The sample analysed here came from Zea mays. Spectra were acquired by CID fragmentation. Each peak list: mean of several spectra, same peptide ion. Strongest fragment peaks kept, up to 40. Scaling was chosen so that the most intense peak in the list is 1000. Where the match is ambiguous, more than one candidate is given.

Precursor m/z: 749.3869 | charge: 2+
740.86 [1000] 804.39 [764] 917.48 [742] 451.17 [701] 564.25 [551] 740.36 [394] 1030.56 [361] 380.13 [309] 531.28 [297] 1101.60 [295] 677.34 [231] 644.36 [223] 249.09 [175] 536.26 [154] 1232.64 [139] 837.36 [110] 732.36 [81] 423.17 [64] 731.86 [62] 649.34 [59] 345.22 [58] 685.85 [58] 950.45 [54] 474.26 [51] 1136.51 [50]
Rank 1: QHMALLC(cam)LGEIGR
P(correct): 99%
Modifications: carbamidomethylation on C7
Formula: C63H108N20O18S2
Calculated mass: 1496.7592 Da
Matched intensity: 87%
Bond coverage: 9 of 12
Stretches of unproven order: Q1-H2, I11-R13
Identified fragments:
740.86 prec-NH3++
804.39 y7
917.48 y8
451.17 b4-NH3
564.25 b5-NH3
1030.56 y9
380.13 b3-NH3
531.28 y5
1101.60 y10
677.34 b6-NH3
644.36 y6
249.09 b2-NH3
1232.64 y11
837.36 b7-NH3
345.22 y3
950.45 b8-NH3
474.26 y4
1136.51 b10-NH3